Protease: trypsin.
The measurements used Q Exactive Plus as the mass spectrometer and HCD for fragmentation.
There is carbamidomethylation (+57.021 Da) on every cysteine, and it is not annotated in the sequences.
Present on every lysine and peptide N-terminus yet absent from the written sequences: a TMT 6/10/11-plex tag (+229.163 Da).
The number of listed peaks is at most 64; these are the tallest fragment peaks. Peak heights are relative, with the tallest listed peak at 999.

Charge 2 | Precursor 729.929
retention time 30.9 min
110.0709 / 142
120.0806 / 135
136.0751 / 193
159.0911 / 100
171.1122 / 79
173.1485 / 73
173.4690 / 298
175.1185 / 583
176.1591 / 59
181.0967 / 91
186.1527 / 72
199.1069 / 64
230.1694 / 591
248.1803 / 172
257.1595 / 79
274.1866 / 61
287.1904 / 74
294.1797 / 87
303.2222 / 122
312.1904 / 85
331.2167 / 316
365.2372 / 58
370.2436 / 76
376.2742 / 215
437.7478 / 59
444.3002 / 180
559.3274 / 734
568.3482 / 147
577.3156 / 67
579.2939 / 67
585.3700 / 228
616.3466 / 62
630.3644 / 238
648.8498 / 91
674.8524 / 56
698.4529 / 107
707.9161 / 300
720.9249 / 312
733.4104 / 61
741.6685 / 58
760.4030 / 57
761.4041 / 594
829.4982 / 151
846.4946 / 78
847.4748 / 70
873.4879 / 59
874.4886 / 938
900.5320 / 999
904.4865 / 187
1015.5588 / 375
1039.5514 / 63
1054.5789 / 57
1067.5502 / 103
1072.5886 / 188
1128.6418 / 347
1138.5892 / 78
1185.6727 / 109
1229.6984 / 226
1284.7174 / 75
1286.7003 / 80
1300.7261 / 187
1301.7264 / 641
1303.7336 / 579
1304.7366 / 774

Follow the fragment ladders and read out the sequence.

The precursor appears at m/z 729.929 with charge 2+; its neutral mass is 1457.843 Da.

Starting from water plus a proton (19.018), the y series reads from the C-terminus:
y1 175.1185: +156.1007 = R
y2 274.1866: +99.0681 = V
y ion 585.3700: +311.1834 = an unread stretch
y ion 698.4529: +113.0829 = L/I
y ion 829.4982: +131.0453 = M
y ion 900.5320: +71.0338 = A
y ion 1015.5588: +115.0268 = D
y ion 1128.6418: +113.0830 = L/I
Subtract the last y ion from the whole peptide (MH+): 330.21 = T with the terminal +229.16

b series, read from the N-terminus, beginning at a proton (1.007):
b1 331.2167: +330.2094 = T with the terminal +229.16
b2 444.3002: +113.0835 = L/I
b3 559.3274: +115.0272 = D
b4 630.3644: +71.0370 = A
b5 761.4041: +131.0397 = M
b6 874.4886: +113.0845 = L/I
b8 1072.5886: +198.1000 = a gap, perhaps P + T
b9 1185.6727: +113.0841 = L/I
From the last b ion to the whole peptide (MH+ - H2O): 255.17 = a gap, perhaps R + V

So far the sequence reads TLDAML{198.1000}LVR, with masses in place of the unread parts. Leu and Ile weigh the same, so both are written L.

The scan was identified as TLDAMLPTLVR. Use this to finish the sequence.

PT weighs 198.100, for the gap of 198.1000.
The whole peptide comes to 1457.848 Da, against 1457.843 measured.

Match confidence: 0.99
Fragment assignments: y1 +R = 175.1185, y2 +V = 274.1866, y5 +PTL = 585.3700, y6 +L = 698.4529, y7 +M = 829.4982, y8 +A = 900.5320, y9 +D = 1015.5588, y10 +L = 1128.6418, b1 +T = 331.2167, b2 +L = 444.3002, b3 +D = 559.3274, b4 +A = 630.3644, b5 +M = 761.4041, b6 +L = 874.4886, b8 +PT = 1072.5886, b9 +L = 1185.6727, y2-NH3 = 257.1595, y3-NH3 = 370.2436, y5-NH3 = 568.3482, b8-H2O = 1054.5789, a1 = 303.2222, a5 = 733.4104, a6 = 846.4946, precursor-H2O++ = 720.9249, internal PT-CO = 171.1122, internal PT-H2O = 181.0967, internal PT = 199.1069, internal LPT-H2O = 294.1797, internal LPT = 312.1904, cleaved tag = 230.1694